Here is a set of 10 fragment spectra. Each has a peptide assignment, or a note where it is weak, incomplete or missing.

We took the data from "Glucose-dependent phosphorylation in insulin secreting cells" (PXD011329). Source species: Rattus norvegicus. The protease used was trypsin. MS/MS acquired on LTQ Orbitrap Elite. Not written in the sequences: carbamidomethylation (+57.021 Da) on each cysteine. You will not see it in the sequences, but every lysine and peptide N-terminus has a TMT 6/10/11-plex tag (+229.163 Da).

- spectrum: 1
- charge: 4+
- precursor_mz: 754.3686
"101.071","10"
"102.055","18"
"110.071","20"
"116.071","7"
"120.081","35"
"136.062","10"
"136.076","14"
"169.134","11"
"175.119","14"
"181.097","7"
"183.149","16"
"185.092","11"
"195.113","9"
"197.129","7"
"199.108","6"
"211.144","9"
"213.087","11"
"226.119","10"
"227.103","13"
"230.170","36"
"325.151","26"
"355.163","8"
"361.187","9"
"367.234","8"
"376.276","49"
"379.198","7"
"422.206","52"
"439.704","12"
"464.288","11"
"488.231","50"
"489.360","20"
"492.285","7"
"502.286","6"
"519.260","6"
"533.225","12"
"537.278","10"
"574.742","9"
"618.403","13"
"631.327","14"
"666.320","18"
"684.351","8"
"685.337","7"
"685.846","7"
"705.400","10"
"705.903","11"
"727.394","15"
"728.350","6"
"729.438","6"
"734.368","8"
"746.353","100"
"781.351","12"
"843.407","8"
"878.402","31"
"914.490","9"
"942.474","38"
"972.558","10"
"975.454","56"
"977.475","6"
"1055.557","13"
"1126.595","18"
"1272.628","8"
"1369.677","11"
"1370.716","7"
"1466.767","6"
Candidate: AGSGEDPVLAPSGT[+79.9663]PPPSIPPDETFGGR, probability 80% / AGSGEDPVLAPS[+79.9663]GTPPPSIPPDETFGGR, probability 20%
Protein match: Proline-, glutamic acid- and leucine-rich protein 1 (Pelp1, Q56B11) | Measured neutral mass: 3013.445 Da
Matched peaks for the leading candidate: 175.119 = y1 | 537.278 = y5 | 666.320 = y6 | 781.351 = y7 | 878.402 = y8 | 439.704 = y8^2 | 975.454 = y9 | 488.231 = y9^2 | 1272.628 = y12 | 1369.677 = y13 | 685.337 = y13^2 | 502.286 = b4 | 631.327 = b5 | 746.353 = b6 | 843.407 = b7 | 942.474 = b8 | 1055.557 = b9 | 1126.595 = b10 | 325.151 = y6-17^2 | 169.134 = internal PV-28 | 183.149 = internal IP-28 | 185.092 = internal PS | 195.113 = internal PP | 197.129 = internal PV | 211.144 = internal IP | 213.087 = internal DP | 379.198 = internal PPPS | 492.285 = internal PPPSI | 102.055 = E immonium | 120.081 = F immonium | 230.170 = whole tag

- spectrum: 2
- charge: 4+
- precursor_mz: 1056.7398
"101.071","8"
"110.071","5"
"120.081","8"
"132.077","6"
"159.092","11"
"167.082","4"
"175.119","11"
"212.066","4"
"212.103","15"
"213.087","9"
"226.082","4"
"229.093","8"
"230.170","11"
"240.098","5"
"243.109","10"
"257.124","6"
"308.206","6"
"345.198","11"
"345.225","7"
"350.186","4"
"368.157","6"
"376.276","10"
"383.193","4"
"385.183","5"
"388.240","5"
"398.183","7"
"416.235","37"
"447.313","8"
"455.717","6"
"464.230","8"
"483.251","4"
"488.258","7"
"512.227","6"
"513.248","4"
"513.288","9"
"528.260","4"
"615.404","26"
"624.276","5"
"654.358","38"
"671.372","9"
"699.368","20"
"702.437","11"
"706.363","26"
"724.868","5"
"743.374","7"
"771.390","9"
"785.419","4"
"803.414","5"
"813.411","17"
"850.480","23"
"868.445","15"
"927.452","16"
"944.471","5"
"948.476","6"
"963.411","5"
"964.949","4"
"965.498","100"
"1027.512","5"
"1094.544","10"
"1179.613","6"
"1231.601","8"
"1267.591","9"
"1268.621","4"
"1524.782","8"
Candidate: DAPWNNQPDPNWNNQFEGPWNNQHEPPPWGGAQR, probability 90%
PTMs: only the fixed ones | Molecular formula: C186[13C]4H256N55[15N]O56 | Precursor mass error: +6.9 ppm | Protein match: Calcium homeostasis endoplasmic reticulum protein (Cherp, D3ZAX5) | Measured neutral mass: 4222.930 Da
Matched peaks: 175.119 = y1 | 488.258 = y5 | 771.390 = y7 | 868.445 = y8 | 965.498 = y9 | 483.251 = y9^2 | 1094.544 = y10 | 1231.601 = y11 | 345.198 = b1 | 416.235 = b2 | 513.288 = b3 | 699.368 = b4 | 813.411 = b5 | 927.452 = b6 | 1267.591 = b9 | 948.476 = y9-17 | 388.240 = a2 | 671.372 = a4 | 785.419 = a5 | 212.103 = internal PN | 213.087 = internal PD | 229.093 = internal NN | 243.109 = internal NQ | 257.124 = internal GAQ | 398.183 = internal PWN | 512.227 = internal PWNN | 101.071 = Q immonium | 110.071 = H immonium | 120.081 = F immonium | 159.092 = W immonium | 230.170 = whole tag

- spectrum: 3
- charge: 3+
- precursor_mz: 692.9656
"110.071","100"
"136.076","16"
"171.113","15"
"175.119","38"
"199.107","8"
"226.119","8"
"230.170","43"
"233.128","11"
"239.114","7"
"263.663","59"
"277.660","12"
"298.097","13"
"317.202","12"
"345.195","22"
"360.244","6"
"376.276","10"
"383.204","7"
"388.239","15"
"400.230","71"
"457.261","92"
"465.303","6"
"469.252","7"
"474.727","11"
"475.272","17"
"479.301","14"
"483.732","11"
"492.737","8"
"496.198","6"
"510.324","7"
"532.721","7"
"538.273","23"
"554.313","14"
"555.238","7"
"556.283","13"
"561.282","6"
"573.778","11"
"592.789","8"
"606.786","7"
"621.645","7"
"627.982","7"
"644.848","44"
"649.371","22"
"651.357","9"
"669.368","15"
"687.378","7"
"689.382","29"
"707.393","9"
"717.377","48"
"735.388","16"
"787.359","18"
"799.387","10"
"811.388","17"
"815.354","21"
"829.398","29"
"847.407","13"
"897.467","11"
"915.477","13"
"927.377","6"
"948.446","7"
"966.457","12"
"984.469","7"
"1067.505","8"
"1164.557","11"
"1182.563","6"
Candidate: SAS[+79.9663]PYPTHCLSS[+79.9663]PQR, probability 95%
PTMs: phosphorylation on S3 and phosphorylation on S12 | Molecular formula: C79[13C]4H132N23[15N]O32P2S | Precursor mass error: +0.5 ppm | Measured neutral mass: 2075.875 Da
Matched peaks: 175.119 = y1 | 400.230 = y3 | 927.377 = y7 | 532.721 = y8^2 | 317.202 = b1 | 388.239 = b2 | 555.238 = b3 | 815.354 = b5 | 383.204 = y3-17 | 469.252 = y4-98 | 556.283 = y5-98 | 669.368 = y6-98 | 829.398 = y7-98 | 966.457 = y8-98 | 483.732 = y8-98^2 | 1067.505 = y9-98 | 1164.557 = y10-98 | 457.261 = b3-98 | 554.313 = b4-98 | 717.377 = b5-98 | 915.477 = b7-98 | 606.786 = b9-98^2 | 360.244 = a2 | 787.359 = a5 | 171.113 = internal PT-28 | 199.107 = internal PT | 226.119 = internal PQ | 239.114 = internal TH | 298.097 = internal HC | 496.198 = internal PTHC | 110.071 = H immonium | 136.076 = Y immonium | 230.170 = whole tag

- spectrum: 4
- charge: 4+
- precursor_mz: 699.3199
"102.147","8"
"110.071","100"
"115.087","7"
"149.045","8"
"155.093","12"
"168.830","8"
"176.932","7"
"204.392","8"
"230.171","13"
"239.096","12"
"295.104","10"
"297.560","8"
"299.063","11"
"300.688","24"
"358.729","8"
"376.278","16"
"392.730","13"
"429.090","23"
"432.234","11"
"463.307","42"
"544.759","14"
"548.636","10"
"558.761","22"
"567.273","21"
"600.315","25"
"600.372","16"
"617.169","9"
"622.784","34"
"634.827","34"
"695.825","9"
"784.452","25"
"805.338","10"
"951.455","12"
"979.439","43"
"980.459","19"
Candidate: DSSTETEHQPSS[+79.9663]PGSSSPSHSK, probability 70% / DSSTETEHQPSSPGSSS[+79.9663]PSHSK, probability 15%
Protein match: Jade family PHD finger 3 (Jade3, A0A8I5ZTH1) | Measured neutral mass: 2793.250 Da
Matched peaks for the leading candidate: 376.278 = y1 | 463.307 = y2 | 600.372 = y3 | 300.688 = y3^2 | 784.452 = y5 | 392.730 = y5^2 | 600.315 = y10^2 | 432.234 = b2 | 979.439 = b7 | 558.761 = b8^2 | 622.784 = b9^2 | 634.827 = y11-98^2 | 951.455 = a7 | 110.071 = H immonium | 230.171 = whole tag

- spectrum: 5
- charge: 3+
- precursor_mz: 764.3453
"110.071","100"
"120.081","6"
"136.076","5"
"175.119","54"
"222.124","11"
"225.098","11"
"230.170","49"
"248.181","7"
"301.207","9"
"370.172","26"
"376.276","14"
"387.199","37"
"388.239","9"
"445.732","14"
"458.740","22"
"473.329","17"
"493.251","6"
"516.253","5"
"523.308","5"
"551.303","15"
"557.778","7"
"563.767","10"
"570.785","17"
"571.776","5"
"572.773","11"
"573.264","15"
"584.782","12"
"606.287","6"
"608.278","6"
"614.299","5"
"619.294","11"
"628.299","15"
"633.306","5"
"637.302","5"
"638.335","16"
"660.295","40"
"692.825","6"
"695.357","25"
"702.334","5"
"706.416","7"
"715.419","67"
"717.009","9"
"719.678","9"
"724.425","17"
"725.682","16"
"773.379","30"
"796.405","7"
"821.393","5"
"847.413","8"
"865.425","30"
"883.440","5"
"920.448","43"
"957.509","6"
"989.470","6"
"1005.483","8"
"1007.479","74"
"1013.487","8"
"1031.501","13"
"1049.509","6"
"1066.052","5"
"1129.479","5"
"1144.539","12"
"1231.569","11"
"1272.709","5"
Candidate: ASYSGTS[+79.9663]PSHSFLSGEPDR, probability 90% / ASYSGTSPS[+79.9663]HSFLSGEPDR, probability 5%
PTMs: phosphorylation on S7 | Molecular formula: C92[13C]4H145N25[15N]O37P | Precursor mass error: +1.5 ppm | Measured neutral mass: 2290.014 Da
Matched peaks for the leading candidate: 175.119 = y1 | 387.199 = y3 | 573.264 = y5 | 660.295 = y6 | 773.379 = y7 | 920.448 = y8 | 1007.479 = y9 | 1144.539 = y10 | 572.773 = y10^2 | 1231.569 = y11 | 301.207 = b1 | 388.239 = b2 | 551.303 = b3 | 638.335 = b4 | 695.357 = b5 | 796.405 = b6 | 370.172 = y3-17 | 989.470 = y9-18 | 563.767 = y10-18^2 | 865.425 = b7-98 | 1049.509 = b9-98 | 1129.479 = b9-18 | 637.302 = b11-98^2 | 523.308 = a3 | 225.098 = internal SH | 110.071 = H immonium | 120.081 = F immonium | 136.076 = Y immonium | 230.170 = whole tag

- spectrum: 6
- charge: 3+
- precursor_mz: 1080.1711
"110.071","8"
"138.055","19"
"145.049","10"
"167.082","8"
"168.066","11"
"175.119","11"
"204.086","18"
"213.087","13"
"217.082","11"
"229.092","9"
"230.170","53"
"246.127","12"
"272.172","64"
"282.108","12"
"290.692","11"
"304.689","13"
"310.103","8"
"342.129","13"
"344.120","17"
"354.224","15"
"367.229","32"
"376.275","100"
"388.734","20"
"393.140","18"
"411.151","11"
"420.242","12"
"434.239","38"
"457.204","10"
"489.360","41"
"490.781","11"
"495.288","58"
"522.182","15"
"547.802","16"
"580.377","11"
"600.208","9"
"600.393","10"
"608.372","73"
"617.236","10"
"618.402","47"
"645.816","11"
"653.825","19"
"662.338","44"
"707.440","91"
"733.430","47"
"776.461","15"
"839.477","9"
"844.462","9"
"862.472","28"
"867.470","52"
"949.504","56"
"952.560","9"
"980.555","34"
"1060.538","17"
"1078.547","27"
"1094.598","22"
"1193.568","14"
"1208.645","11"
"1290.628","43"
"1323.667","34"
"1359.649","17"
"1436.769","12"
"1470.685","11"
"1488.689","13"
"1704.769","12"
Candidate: HQIVCINNDLSEES[+79.9663]PDESEDEIK, probability 98%
PTMs: phosphorylation on S14 | Molecular formula: C126[13C]8H215N32[15N]2O54PS | Precursor mass error: +3.8 ppm | Measured neutral mass: 3237.491 Da
Matched peaks: 376.275 = y1 | 489.360 = y2 | 618.402 = y3 | 733.430 = y4 | 862.472 = y5 | 949.504 = y6 | 1078.547 = y7 | 1193.568 = y8 | 1290.628 = y9 | 645.816 = y9^2 | 367.229 = b1 | 495.288 = b2 | 608.372 = b3 | 304.689 = b3^2 | 707.440 = b4 | 354.224 = b4^2 | 867.470 = b5 | 434.239 = b5^2 | 980.555 = b6 | 490.781 = b6^2 | 1094.598 = b7 | 547.802 = b7^2 | 1208.645 = b8 | 1323.667 = b9 | 662.338 = b9^2 | 600.393 = y3-18 | 844.462 = y5-18 | 1060.538 = y7-18 | 1359.649 = y10-98 | 1488.689 = y11-98 | 1704.769 = y13-98 | 653.825 = b9-17^2 | 580.377 = a3 | 839.477 = a5 | 952.560 = a6 | 213.087 = internal PD | 217.082 = internal SE | 229.092 = internal NN | 342.129 = internal PDE | 344.120 = internal NND | 457.204 = internal INND | 110.071 = H immonium | 230.170 = whole tag

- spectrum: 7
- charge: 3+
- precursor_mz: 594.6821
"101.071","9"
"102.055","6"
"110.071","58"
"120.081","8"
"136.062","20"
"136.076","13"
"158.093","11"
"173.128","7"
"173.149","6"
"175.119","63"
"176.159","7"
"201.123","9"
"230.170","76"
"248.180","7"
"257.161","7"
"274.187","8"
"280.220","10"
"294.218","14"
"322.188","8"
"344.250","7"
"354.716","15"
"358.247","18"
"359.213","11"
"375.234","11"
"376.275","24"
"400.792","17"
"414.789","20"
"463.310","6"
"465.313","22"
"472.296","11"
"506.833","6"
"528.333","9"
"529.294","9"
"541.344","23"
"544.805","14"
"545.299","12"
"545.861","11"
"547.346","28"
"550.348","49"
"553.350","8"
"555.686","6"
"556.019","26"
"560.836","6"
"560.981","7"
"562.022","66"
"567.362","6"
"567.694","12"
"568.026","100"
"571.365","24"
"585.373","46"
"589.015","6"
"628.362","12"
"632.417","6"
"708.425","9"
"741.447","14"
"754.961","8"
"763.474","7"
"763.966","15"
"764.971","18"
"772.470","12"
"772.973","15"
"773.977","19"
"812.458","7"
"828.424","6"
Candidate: KQITTS[+79.9663]PITVR, probability 75% / KQITT[+79.9663]SPITVR, probability 20%
Protein match: non-specific serine/threonine protein kinase (Lats1, F1M2K4) | Measured neutral mass: 1781.024 Da
Matched peaks for the leading candidate: 175.119 = y1 | 274.187 = y2 | 375.234 = y3 | 585.373 = y5 | 294.218 = b1^2 | 358.247 = b2^2 | 414.789 = b3^2 | 465.313 = b4^2 | 158.093 = y1-17 | 257.161 = y2-17 | 567.362 = y5-18 | 506.833 = b5-18^2 | 550.348 = b6-98^2 | 562.022 = precursor-98^3 | 101.071 = Q immonium | 230.170 = whole tag

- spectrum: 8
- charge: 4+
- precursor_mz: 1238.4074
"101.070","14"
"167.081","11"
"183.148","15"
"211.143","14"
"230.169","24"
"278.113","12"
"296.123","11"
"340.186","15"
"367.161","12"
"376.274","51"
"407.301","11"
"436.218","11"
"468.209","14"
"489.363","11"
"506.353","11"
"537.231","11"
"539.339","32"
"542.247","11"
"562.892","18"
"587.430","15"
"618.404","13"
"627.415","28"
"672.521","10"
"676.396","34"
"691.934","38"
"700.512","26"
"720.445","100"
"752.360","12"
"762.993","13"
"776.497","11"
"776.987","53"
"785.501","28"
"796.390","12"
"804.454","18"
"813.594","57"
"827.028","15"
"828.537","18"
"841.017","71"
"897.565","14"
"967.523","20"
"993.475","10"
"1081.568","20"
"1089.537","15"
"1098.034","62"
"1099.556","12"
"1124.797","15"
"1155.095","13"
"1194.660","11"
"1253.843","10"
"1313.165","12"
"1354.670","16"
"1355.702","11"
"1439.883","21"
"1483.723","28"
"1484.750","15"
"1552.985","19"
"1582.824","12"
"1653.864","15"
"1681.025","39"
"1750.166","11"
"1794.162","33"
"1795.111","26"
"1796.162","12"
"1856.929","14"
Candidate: KIIPTLEEGLQLPS[+79.9663]PTATSQLPLESDAVECLNYQHYK, probability 65% / KIIPTLEEGLQLPSPTATS[+79.9663]QLPLESDAVECLNYQHYK, probability 15% / KIIPTLEEGLQLPSPT[+79.9663]ATSQLPLESDAVECLNYQHYK, probability 10% / KIIPTLEEGLQLPSPTAT[+79.9663]SQLPLESDAVECLNYQHYK, probability 5%
Measured neutral mass: 4949.600 Da
Matched peaks for the leading candidate: 376.274 = y1 | 539.339 = y2 | 676.396 = y3 | 804.454 = y4 | 967.523 = y5 | 1081.568 = y6 | 1194.660 = y7 | 1354.670 = y8 | 1483.723 = y9 | 1098.034 = y16^2 | 587.430 = b1 | 700.512 = b2 | 813.594 = b3 | 407.301 = b3^2 | 506.353 = b5^2 | 562.892 = b6^2 | 627.415 = b7^2 | 691.934 = b8^2 | 1439.883 = b9 | 720.445 = b9^2 | 1552.985 = b10 | 776.987 = b10^2 | 1681.025 = b11 | 841.017 = b11^2 | 897.565 = b12^2 | 618.404 = b7-18^2 | 672.521 = a2 | 183.148 = internal IP-28 | 211.143 = internal IP | 278.113 = internal NY | 340.186 = internal PLE | 542.247 = internal PLESD | 101.070 = Q immonium | 230.169 = whole tag

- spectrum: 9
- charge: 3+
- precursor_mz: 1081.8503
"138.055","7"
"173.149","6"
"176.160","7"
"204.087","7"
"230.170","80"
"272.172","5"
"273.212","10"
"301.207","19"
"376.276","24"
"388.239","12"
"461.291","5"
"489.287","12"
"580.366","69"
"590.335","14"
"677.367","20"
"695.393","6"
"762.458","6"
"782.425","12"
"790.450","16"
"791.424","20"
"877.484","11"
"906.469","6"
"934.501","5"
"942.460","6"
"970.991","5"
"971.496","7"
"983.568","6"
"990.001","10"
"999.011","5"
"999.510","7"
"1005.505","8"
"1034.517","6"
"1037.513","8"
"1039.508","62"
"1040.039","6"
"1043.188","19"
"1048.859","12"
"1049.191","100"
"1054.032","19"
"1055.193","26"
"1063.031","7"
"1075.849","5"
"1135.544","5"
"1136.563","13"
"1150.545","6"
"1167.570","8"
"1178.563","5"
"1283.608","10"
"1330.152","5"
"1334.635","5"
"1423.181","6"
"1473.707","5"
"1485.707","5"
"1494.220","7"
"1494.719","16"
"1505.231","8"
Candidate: ASTTSLSGSDS[+79.9663]ETEGKQPCSDGFK, probability 95%
PTMs: phosphorylation on S11 | Molecular formula: C123[13C]12H219N31[15N]3O53PS | Precursor mass error: +1.0 ppm | Protein match: Cap-specific mRNA (nucleoside-2'-O-)-methyltransferase 1 (Cmtr1, Q5U2Z5) | Measured neutral mass: 3242.529 Da
Matched peaks: 376.276 = y1 | 580.366 = y3 | 695.393 = y4 | 782.425 = y5 | 942.460 = y6 | 1039.508 = y7 | 1167.570 = y8 | 791.424 = y10^2 | 906.469 = y12^2 | 970.991 = y13^2 | 301.207 = b1 | 388.239 = b2 | 489.287 = b3 | 590.335 = b4 | 677.367 = b5 | 790.450 = b6 | 877.484 = b7 | 934.501 = b8 | 1136.563 = b10 | 1150.545 = y8-17 | 1005.505 = y14-98^2 | 1178.563 = y18-98^2 | 1423.181 = y23-98^2 | 1334.635 = b12-98 | 990.001 = b16-98^2 | 1054.032 = b17-98^2 | 1283.608 = b21-98^2 | 273.212 = a1 | 461.291 = a3 | 762.458 = a6 | 1049.191 = precursor-98^3 | 1075.849 = precursor-18^3 | 230.170 = whole tag | 971.496 = y13^2+i

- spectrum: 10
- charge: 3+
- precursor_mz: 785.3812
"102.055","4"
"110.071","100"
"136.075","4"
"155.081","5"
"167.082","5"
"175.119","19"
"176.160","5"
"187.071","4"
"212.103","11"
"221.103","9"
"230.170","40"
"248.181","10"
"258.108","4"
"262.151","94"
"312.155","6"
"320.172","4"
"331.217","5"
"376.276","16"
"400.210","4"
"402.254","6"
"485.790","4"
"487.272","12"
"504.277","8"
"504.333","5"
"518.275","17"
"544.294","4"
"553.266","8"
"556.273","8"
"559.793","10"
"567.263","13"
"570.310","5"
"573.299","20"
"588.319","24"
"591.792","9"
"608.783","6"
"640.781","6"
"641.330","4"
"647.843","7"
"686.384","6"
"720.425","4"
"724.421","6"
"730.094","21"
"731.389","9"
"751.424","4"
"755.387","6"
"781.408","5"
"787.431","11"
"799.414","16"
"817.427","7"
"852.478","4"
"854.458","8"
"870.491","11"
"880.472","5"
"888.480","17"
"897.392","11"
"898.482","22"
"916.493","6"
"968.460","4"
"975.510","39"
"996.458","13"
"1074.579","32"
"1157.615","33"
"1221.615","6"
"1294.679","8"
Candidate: S[+79.9663]TSTPNVHM[+15.9949]VSTTLPVDSR, probability 40% / STS[+79.9663]TPNVHM[+15.9949]VSTTLPVDSR, probability 25% / STST[+79.9663]PNVHM[+15.9949]VSTTLPVDSR, probability 20% / ST[+79.9663]STPNVHM[+15.9949]VSTTLPVDSR, probability 10%
Protein match: RAF proto-oncogene serine/threonine-protein kinase (Raf1, P11345) | Measured neutral mass: 2353.122 Da
Matched peaks for the leading candidate: 175.119 = y1 | 262.151 = y2 | 573.299 = y5 | 686.384 = y6 | 787.431 = y7 | 888.480 = y8 | 975.510 = y9 | 1074.579 = y10 | 1221.615 = y11 | 897.392 = b6 | 996.458 = b7 | 567.263 = b8^2 | 640.781 = b9^2 | 556.273 = y5-17 | 1157.615 = y11-64 | 1294.679 = y12-64 | 487.272 = b3-98 | 588.319 = b4-98 | 799.414 = b6-98 | 898.482 = b7-98 | 518.275 = b8-98^2 | 591.792 = b9-98^2 | 641.330 = b10-98^2 | 968.460 = a7 | 212.103 = internal PN | 312.155 = internal PVD | 110.071 = H immonium | 230.170 = whole tag